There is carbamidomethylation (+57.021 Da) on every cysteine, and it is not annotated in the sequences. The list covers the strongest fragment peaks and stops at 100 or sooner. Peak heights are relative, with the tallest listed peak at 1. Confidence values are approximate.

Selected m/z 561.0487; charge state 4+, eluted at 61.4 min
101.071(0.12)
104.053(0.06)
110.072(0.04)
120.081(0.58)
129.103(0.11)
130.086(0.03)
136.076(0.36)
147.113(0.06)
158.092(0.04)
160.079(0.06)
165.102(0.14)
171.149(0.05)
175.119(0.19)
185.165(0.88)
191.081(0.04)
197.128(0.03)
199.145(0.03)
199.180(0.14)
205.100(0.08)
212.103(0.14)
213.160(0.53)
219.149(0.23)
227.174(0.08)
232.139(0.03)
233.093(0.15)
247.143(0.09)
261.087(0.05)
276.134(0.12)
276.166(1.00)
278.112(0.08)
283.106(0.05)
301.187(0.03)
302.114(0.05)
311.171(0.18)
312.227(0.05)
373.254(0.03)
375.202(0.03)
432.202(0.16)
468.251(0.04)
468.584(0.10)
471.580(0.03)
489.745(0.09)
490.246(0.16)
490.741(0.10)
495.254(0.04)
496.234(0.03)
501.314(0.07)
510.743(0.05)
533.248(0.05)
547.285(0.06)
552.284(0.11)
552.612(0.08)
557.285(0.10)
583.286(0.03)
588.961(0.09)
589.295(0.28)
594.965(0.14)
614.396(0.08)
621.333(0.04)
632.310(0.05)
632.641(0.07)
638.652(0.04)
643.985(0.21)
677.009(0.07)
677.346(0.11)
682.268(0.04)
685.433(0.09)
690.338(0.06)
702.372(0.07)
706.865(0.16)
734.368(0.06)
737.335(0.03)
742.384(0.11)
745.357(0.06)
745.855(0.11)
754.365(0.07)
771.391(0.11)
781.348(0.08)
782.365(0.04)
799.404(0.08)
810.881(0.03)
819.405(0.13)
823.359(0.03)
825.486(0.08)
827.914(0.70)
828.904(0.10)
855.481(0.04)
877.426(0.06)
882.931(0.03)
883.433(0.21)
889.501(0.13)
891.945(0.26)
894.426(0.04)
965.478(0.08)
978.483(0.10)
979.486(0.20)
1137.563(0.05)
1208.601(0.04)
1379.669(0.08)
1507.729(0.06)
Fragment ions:
m/z 175.119: y1 +R
m/z 276.166: y2 +T
m/z 771.391: y7
m/z 557.285: y10 2+ +GER
m/z 621.333: y11 2+ +K
m/z 706.865: y13 2+ +GN
m/z 471.580: y13 3+
m/z 742.384: y14 2+ +A
m/z 495.254: y14 3+
m/z 799.404: y15 2+ +N
m/z 827.914: y16 2+ +G
m/z 552.284: y16 3+
m/z 891.945: y17 2+ +Q
m/z 594.965: y17 3+
m/z 965.478: y18 2+ +F
m/z 643.985: y18 3+
m/z 677.009: y19 3+ +V
m/z 213.160: b2 +LV
m/z 312.227: b3 +V
m/z 158.092: y1-NH3
m/z 754.365: y7-NH3
m/z 819.405: y16-NH3 2+
m/z 882.931: y17-H2O 2+
m/z 883.433: y17-NH3 2+
m/z 185.165: a2
m/z 171.149: int. VV-CO
m/z 197.128: int. PV
m/z 199.145: int. VV
m/z 219.149: int. VF-CO
m/z 247.143: int. VF
m/z 276.134: int. FQ
m/z 375.202: int. VFQ
m/z 101.071: Imm-Q
m/z 120.081: Imm-F
m/z 677.346: y19 3+ M+1
Sequence: LVVFQGNAGNKGERPPVSDTR (firm)
Mods: none
Calculated mass: 2240.1662 Da
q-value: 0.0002
Protein: Villin-like protein (Vill, Q91YD6)
Location: 489-509
Residues the ladder does not order: L1-V2, G9-N10, G12-R14, P15-D19

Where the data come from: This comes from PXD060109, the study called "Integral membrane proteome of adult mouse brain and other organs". Taxon: Mus musculus. Sample conditions: genotype: wild type; material: kidney; extract: integral membrane fraction (carbonate-extracted); time: adult. The digesting enzyme was trypsin.